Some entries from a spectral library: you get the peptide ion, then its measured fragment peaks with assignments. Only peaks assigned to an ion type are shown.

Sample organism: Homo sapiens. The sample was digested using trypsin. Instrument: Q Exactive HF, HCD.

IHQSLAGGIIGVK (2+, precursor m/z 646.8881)
129.10; 100 y1-H2O+
130.09; 51 y1-NH3+
147.11; 64 y1+
223.15; 40 a2+
251.15; 75 b2+
303.20; 21 y3+
379.21; 17 b3+
416.29; 23 y4+
643.41; 13 y7+
714.45; 20 y8+
764.40; 16 b8+
914.57; 22 y10+
1025.60; 12 y11-NH3+
1042.63; 11 y11+
ID confidence: 99%

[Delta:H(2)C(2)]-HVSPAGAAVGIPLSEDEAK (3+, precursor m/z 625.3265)
129.10; 40 y1-H2O+
130.09; 11 y1-NH3+
147.11; 30 y1+
164.08; 17 b1+
183.15; 48 int. IP-CO
211.14; 16 int. IP
218.15; 12 y2+
235.16; 13 a2+
263.15; 37 b2+
268.17; 9 int. GIP
298.17; 10 int. PLS
323.67; 16 b7++
329.18; 9 y3-H2O+
350.18; 49 b3+
445.19; 8 y4-NH3+
462.22; 15 y4+
542.24; 21 int. PLSED
575.29; 47 b6+
646.33; 85 b7+
678.29; 45 y6+
717.37; 100 b8+
791.38; 11 y7+
816.44; 12 b9+
873.45; 69 b10+
888.43; 80 y8+
ID confidence: 90%